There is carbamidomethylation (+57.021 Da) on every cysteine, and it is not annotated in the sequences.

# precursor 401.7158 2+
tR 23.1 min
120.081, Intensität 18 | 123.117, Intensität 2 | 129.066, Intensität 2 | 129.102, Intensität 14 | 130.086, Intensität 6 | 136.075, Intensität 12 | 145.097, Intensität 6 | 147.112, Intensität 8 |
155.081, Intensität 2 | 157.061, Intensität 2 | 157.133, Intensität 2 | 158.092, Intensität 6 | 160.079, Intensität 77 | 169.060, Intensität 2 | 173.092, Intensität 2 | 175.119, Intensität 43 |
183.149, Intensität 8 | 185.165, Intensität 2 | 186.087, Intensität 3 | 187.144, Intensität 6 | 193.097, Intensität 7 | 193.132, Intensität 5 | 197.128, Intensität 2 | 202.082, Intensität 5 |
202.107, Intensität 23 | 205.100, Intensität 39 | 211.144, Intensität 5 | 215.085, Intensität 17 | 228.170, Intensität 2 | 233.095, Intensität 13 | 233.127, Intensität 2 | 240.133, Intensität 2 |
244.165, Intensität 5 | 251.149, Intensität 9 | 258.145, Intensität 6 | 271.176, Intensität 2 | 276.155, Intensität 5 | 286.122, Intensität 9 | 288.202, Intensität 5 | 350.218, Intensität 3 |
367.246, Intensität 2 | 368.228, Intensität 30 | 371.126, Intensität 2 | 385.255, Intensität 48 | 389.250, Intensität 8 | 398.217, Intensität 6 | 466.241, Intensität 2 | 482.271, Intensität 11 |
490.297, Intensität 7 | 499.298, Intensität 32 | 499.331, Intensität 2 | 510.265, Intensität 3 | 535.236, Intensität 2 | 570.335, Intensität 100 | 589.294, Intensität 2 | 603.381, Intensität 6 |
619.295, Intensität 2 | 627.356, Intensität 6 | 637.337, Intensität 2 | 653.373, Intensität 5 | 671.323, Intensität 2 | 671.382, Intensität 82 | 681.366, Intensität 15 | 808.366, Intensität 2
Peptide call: MTANPLR [confident]
Modifications: none
Chemical formula: C33H59N11O10S
Matched intensity: 61%
Cleavages seen: 6 of 6
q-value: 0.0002
Protein match: Putative aldehyde dehydrogenase-like protein YHR039C (MSC7, P38694)
Protein positions: 413-419
Organism: Saccharomyces cerevisiae
Ions assigned: 145.097: internal TA-CO, 155.081: internal TA-H2O, 158.092: y1-NH3+, 173.092: internal TA, 175.119: y1+, 183.149: internal PL-CO, 186.087: internal AN, 205.100: a2+, 211.144: internal PL, 215.085: b2-H2O+, 233.095: b2+, 271.176: y2-NH3+, 286.122: b3-H2O+, 288.202: y2+, 367.246: y3-H2O+, 368.228: y3-NH3+, 385.255: y3+, 482.271: y4-NH3+, 499.298: y4+, 570.335: y5+, 653.373: y6-H2O+, 671.382: y6+

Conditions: The sample was obtained from Saccharomyces cerevisiae. The study compares the two isoforms of the yeast oligosaccharyltransferase complex, containing either Ost3p or Ost6p, purified from engineered strains that express only one isoform. Mass spectrometry of the purified complexes measured glycosylation site occupancy (after EndoH treatment) and site-specific glycan profiles on the complex glycoproteins Stt3p, Wbp1p and Ost1p. Kinetic assays with synthetic peptides and lipid-linked oligosaccharides were done separately by UPLC. Protease: trypsin. Which instrument and fragmentation? Q Exactive and HCD.